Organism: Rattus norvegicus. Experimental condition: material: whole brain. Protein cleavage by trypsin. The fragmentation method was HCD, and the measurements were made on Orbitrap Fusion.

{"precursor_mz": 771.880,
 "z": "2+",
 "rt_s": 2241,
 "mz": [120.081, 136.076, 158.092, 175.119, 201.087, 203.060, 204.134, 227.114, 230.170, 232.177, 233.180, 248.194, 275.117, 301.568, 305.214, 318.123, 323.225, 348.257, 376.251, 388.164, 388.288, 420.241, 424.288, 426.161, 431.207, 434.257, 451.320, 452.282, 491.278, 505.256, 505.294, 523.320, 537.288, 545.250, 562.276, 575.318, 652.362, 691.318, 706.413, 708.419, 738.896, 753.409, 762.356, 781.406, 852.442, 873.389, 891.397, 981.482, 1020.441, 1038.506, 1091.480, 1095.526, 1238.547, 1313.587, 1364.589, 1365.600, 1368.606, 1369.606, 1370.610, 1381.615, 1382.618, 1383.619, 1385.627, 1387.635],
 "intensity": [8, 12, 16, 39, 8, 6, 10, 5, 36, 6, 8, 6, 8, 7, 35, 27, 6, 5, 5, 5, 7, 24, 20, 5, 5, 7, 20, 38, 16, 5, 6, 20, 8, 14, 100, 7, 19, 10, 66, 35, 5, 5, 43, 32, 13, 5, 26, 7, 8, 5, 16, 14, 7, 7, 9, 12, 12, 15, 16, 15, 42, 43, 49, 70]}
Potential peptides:
- (tmtpro)-FAEEAEGGLC(cam)R 0.99
Matched intensity: 47%
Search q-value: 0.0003
Protein's organism: Rattus norvegicus
Observed mass: 1541.745 Da
Order taken from the database: L9-C10
Annotated peaks:
562.276  y5
762.356  y7
175.119  y1
452.282  b1
305.214  tag ion
781.406  b4
318.123  y2-NH3
891.397  y8
424.288  a1
523.320  b2
652.362  b3
1091.480  y10
158.092  y1-NH3
545.250  y5-NH3
1095.526  b8
852.442  b5
691.318  y6
120.081  F immonium
1020.441  y9
201.087  internal AE
981.482  b6
505.256  y4
431.207  y3-NH3
388.164  internal GGLC(cam)
1038.506  b7
753.409  a4
873.389  y8-H2O